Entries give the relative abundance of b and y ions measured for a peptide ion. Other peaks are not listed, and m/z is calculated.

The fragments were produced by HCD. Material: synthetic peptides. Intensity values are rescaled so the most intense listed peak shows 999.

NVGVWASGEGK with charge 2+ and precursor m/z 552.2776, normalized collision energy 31
147.113 28 y1
204.134 93 y2
214.119 547 b2
271.140 283 b3
333.177 30 y3
367.677 20 y7 2+
370.208 72 b4
390.198 123 y4
417.211 8 y8 2+
477.230 256 y5
495.256 16 y10 2+
548.267 282 y6
556.288 16 b5
627.325 16 b6
734.347 609 y7
833.415 100 y8
890.437 999 y9
900.421 10 b9
989.505 10 y10

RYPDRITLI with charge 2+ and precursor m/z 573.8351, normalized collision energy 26
132.102 87 y1
245.186 165 y2
320.172 113 b2
344.680 230 b5 2+
451.746 196 b7 2+
508.288 451 b8 2+
532.251 999 b4
615.419 936 y5
827.499 373 y7
990.562 430 y8

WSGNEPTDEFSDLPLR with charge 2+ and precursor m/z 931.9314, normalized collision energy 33
175.119 102 y1
274.119 100 b2
288.203 23 y2
331.140 21 b3
385.256 405 y3
445.183 54 b4
498.340 528 y4
574.226 139 b5
613.367 67 y5
645.322 150 y11 2+
671.278 7 b6
700.399 169 y6
709.844 6 y12 2+
847.467 218 y7
887.353 13 b8
976.510 184 y8
1016.396 12 b9
1091.537 133 y9
1192.584 118 y10
1289.637 999 y11
1418.680 68 y12
1532.723 26 y13
1589.744 67 y14
1676.776 35 y15
1688.744 11 b15

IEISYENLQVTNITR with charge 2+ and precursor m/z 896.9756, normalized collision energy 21
243.134 881 b2
276.167 358 y2
356.218 366 b3
503.294 453 y4
604.341 759 y5
703.410 577 y6
775.912 999 y13 2+
831.468 745 y7
962.483 349 b8
1058.595 852 y9
1187.638 904 y10
1350.701 601 y11
1437.733 999 y12

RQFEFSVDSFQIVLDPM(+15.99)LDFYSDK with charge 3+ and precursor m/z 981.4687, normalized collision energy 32
147.113 108 y1
349.172 207 y3
512.235 233 y4
548.757 275 b9 2+
561.278 225 b4
566.255 430 y9 2+
659.304 305 y5
708.346 305 b5
774.330 162 y6
795.378 287 b6
894.447 441 b7
1009.474 417 b8
1096.506 677 b9
1131.503 999 y9
1243.574 446 b10
1246.530 395 y10
1359.614 373 y11
1371.633 903 b11
1484.717 193 b12

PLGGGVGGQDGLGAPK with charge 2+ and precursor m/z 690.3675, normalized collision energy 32
147.113 88 y1
211.144 525 b2
244.166 999 y2
268.166 259 b3
315.203 106 y3
325.187 132 b4
372.224 270 y4
382.208 218 b5
450.233 6 y10 2+
481.277 269 b6
485.308 52 y5
499.767 17 y11 2+
538.298 34 b7
542.330 350 y6
556.788 16 y13 2+
585.299 46 y14 2+
595.320 13 b8
641.841 94 y15 2+
657.357 130 y7
723.378 47 b9
785.415 45 y8
838.405 76 b10
842.437 189 y9
895.427 57 b11
899.458 909 y10
998.527 115 y11
1008.511 23 b12
1055.548 128 y12
1065.532 34 b13
1112.569 178 y13
1136.569 89 b14
1169.591 974 y14
1282.675 197 y15

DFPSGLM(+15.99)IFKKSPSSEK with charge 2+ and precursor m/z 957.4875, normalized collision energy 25
147.113 25 y1
263.103 29 b2
547.272 112 y5
617.293 27 b6
634.304 120 y6
734.397 70 y13 2+
762.399 89 y7
826.440 999 y15 2+
877.412 49 b8
884.435 117 b16 2+
890.494 34 y8
899.974 747 y16 2+
1037.563 113 y9
1150.647 67 y10
1280.671 73 b11
1297.682 44 y11
1367.703 77 b12
1651.872 31 y15

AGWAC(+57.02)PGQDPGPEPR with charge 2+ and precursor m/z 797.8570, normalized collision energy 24
175.119 16 y1
272.172 106 y2
315.145 188 b3
386.182 236 b4
498.267 18 y4
525.254 112 y10 2+
546.213 374 b5
555.289 10 y5
605.269 252 y11 2+
640.788 52 y12 2+
643.266 12 b6
652.341 435 y6
700.287 18 b7
733.828 54 y13 2+
762.338 10 y14 2+
767.368 108 y7
828.346 53 b8
895.427 18 y8
943.373 135 b9
952.448 53 y9
1049.501 999 y10
1209.532 249 y11
1280.569 83 y12
1323.542 42 b13

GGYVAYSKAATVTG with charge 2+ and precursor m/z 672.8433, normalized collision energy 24
177.087 999 y2
276.155 123 y3
278.114 709 b3
377.182 430 b4
448.219 402 b5
449.227 70 b9 2+
484.745 31 b10 2+
484.756 31 y10 2+
519.277 19 y6
534.290 26 y11 2+
535.269 231 b11 2+
584.803 91 b12 2+
611.282 205 b6
635.327 498 b13 2+
644.333 16 y13 2+
647.372 124 y7
698.314 113 b7
734.404 351 y8
826.409 26 b8
897.468 633 y9
968.484 952 b10
968.505 952 y10
1067.573 110 y11
1069.531 503 b11
1168.600 451 b12

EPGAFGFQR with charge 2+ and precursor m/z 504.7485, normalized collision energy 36
175.119 189 y1
227.103 10 b2
284.124 2 b3
303.178 93 y2
327.672 31 y5 2+
355.161 2 b4
440.227 36 y8 2+
450.246 118 y3
507.267 999 y4
654.336 671 y5
725.373 88 y6
782.394 411 y7
879.447 11 y8